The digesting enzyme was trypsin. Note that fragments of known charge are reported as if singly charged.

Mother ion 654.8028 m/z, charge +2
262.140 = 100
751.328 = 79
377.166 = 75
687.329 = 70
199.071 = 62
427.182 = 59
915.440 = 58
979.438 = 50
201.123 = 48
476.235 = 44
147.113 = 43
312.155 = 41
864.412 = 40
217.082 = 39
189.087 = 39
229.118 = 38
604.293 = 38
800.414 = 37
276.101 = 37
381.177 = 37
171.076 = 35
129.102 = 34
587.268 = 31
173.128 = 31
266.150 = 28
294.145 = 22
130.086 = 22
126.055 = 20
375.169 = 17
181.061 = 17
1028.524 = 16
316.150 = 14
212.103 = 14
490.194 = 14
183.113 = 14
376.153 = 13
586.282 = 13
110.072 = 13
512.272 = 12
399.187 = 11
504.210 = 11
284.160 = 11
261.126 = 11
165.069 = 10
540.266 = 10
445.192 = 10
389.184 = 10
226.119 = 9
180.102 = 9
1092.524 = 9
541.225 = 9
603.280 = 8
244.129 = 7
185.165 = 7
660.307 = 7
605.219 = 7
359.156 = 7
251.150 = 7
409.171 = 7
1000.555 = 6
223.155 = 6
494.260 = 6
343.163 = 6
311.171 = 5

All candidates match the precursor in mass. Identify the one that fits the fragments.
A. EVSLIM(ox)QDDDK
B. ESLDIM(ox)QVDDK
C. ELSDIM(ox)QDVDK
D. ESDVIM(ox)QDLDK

Answer: B (ESLDIM(ox)QVDDK). b and y ions matched to peaks: 5 for A, 11 for B, 8 for C and 4 for D.

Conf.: 99%
Fragment matches:
mz,ion
262.14,y2
751.33,y6
377.17,y3
687.33,y6-CH4SO
199.07,b2-H2O
427.18,b4-H2O
915.44,y8-CH4SO
979.44,y8
201.12,internal-SL
476.24,y4
147.11,y1
312.16,b3-H2O
864.41,y7
217.08,b2
189.09,a2
229.12,internal-LD
604.29,y5
800.41,y7-CH4SO
276.10,internal-M(ox)Q
129.10,y1-H2O
587.27,y5-NH3
173.13,internal-SL-CO
130.09,y1-NH3
375.17,internal-M(ox)QV
1028.52,y9-CH4SO
316.15,internal-SLD
490.19,internal-M(ox)QVD
183.11,internal-SL-H2O
376.15,internal-DIM(ox)
586.28,y5-H2O
504.21,internal-DIM(ox)Q
261.13,internal-IM(ox)
540.27,b5-H2O
445.19,b4
389.18,internal-IM(ox)Q
1092.52,y9
244.13,y2-H2O
359.16,y3-H2O
343.16,internal-QVD